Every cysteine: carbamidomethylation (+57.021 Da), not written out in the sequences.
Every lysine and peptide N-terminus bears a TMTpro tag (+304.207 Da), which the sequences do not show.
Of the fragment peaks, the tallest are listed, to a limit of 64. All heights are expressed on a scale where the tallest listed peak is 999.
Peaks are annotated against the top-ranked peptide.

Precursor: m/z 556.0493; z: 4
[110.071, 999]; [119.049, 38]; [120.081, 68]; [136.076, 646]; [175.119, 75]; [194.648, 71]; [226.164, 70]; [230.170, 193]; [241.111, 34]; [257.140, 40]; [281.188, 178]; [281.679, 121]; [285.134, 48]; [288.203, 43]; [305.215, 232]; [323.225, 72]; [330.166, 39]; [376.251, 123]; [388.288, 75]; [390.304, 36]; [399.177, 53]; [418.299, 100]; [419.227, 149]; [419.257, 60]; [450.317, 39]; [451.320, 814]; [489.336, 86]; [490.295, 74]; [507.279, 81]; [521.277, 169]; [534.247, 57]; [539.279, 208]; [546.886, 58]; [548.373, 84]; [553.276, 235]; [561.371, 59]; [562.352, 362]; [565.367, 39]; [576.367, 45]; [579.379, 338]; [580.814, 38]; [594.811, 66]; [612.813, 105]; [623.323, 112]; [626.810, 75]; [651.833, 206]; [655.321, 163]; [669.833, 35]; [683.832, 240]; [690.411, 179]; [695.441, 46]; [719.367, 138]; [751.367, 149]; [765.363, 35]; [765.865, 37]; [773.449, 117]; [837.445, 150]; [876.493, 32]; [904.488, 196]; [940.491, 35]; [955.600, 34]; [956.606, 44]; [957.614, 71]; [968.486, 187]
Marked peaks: 451.320 is y_1; 226.164 is y_1^2+; 579.379 is y_2; 376.251 is b_1; 489.336 is b_2; 576.367 is b_3; 690.411 is b_4; 837.445 is b_5; 968.486 is b_6; 553.276 is b_7^2+; 626.810 is b_8^2+; 655.321 is b_9^2+; 683.832 is b_10^2+; 765.363 is b_11^2+; 561.371 is y_2-H2O; 562.352 is y_2-NH3; 281.679 is y_2-NH3^2+; 773.449 is b_5-CH4SO; 904.488 is b_6-CH4SO; 548.373 is a_3; 940.491 is a_6; 257.140 is HF-CO internal; 285.134 is HF internal; 399.177 is HFGG internal; 110.071 is Imm-H; 120.081 is Imm-F; 136.076 is Imm-Y; 305.215 is tag ion; 765.865 is b_11^2+ M+1
Proposed peptides:
- ALSNM[+15.9949]MHFGGYIQK (firm, 98%)
Modifications: oxidation on M5; Theoretical neutral mass: 2220.1681 Da; Intensity explained: 66%; Cleavages seen: 13 of 13; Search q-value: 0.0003; From protein: Troponin T, cardiac muscle (TNNT2, P45379); Organism: Homo sapiens; Precursor neutral mass: 2220.168 Da; Residues the ladder does not order: none

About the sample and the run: Source organism: Homo sapiens. The proteins had been digested by trypsin. The instrument in this experiment was Orbitrap Exploris 480; ions were fragmented by HCD.